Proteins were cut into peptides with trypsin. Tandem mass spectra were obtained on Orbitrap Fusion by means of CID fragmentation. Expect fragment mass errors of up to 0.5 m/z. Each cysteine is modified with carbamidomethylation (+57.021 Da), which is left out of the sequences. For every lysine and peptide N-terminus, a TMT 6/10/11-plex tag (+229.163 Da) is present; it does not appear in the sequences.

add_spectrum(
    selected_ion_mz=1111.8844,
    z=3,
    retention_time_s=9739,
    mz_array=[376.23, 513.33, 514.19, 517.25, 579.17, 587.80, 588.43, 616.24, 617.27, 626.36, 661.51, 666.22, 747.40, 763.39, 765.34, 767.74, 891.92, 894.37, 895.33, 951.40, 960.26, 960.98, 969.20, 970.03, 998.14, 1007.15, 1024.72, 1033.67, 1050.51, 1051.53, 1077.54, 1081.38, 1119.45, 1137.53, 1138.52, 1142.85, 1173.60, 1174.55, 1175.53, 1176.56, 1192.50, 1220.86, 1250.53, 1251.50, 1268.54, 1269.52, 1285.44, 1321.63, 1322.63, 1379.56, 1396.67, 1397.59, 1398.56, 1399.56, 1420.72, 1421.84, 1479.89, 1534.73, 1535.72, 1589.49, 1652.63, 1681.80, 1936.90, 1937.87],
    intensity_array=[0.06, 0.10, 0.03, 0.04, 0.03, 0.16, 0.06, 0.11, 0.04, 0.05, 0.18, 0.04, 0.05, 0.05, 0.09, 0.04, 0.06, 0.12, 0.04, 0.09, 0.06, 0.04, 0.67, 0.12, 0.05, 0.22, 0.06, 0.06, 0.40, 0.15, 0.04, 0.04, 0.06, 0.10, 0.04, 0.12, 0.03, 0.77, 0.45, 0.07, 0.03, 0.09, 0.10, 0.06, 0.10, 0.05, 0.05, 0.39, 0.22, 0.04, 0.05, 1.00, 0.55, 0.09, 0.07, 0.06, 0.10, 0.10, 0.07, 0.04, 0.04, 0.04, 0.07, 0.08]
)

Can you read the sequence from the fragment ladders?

With a charge of 3+, the precursor at m/z 1111.8844 amounts to 3332.631 Da as a neutral molecule.

Start at 19.018 (water plus a proton) and follow the y series from the C-terminus:
y1 376.23: +357.21 = K(+229.16)
y2 513.33: +137.10 = H
y3 626.36: +113.03 = L/I
y? 1077.54: +451.18 = a gap (residues unknown)
y? 1174.55: +97.01 = P
y? 1321.63: +147.08 = F
y? 1420.72: +99.09 = V
y? 1534.73: +114.01 = N
y? 1681.80: +147.07 = F
y? 1936.90: +255.10 = perhaps R + V (order unknown)
The last y ion falls 1396.74 short of MH+, which corresponds to a gap (residues unknown)

b ions: N-terminus first, starting mass one proton (1.007):
b? 579.17: +578.16 = perhaps W + Y, after taking off the terminal +229.16 (order unknown)
b? 666.22: +87.05 = S
b? 765.34: +99.12 = V
b? 894.37: +129.03 = E
b? 951.40: +57.03 = G
b? 1050.51: +99.11 = V
b? 1137.53: +87.02 = S
b? 1268.54: +131.01 = M
b? 1397.59: +129.05 = E
b? 1652.63: +255.04 = perhaps R + V (order unknown)

Together the steps give [578.16]SVEGVSME[255.04]FNVFP[451.18]LHK, with each open stretch written as its mass. I and L are not distinguished.

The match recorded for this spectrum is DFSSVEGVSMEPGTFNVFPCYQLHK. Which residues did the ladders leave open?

578.16 Da is [TMT6plex]-DFS, whose residues add up to 578.290.
255.04 Da is PGT, whose residues add up to 255.122.
451.18 Da is C[Carbamidomethyl]YQ, whose residues add up to 451.153.
Whole peptide: calculated 3332.625 Da, measured 3332.631.

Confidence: firm
Assignments:
* 376.23 = y1 +K
* 513.33 = y2 +H
* 626.36 = y3 +L
* 1077.54 = y6 +CYQ
* 1174.55 = y7 +P
* 587.80 = y7 2+
* 1321.63 = y8 +F
* 661.51 = y8 2+
* 1420.72 = y9 +V
* 1534.73 = y10 +N
* 1681.80 = y11 +F
* 1936.90 = y14 +PGT
* 969.20 = y14 2+
* 1033.67 = y15 2+ +E
* 1142.85 = y17 2+ +SM
* 1192.50 = y18 2+ +V
* 1220.86 = y19 2+ +G
* 579.17 = b3 +DFS
* 666.22 = b4 +S
* 765.34 = b5 +V
* 894.37 = b6 +E
* 951.40 = b7 +G
* 1050.51 = b8 +V
* 1137.53 = b9 +S
* 1268.54 = b10 +M
* 1397.59 = b11 +E
* 1652.63 = b14 +PGT
* 1007.15 = b17 2+ +FNV
* 1479.89 = b24 2+
* 747.40 = b5-H2O
* 1119.45 = b9-H2O
* 1250.53 = b10-H2O
* 1379.56 = b11-H2O
* 998.14 = b17-H2O 2+
* 514.19 = y2 isotope
* 895.33 = b6 isotope
* 1051.53 = b8 isotope
* 1138.52 = b9 isotope
* 1175.53 = y7 isotope
* 1251.50 = b10-H2O isotope
* 1269.52 = b10 isotope
* 1322.63 = y8 isotope
* 1398.56 = b11 isotope
* 1535.72 = y10 isotope
* 1937.87 = y14 isotope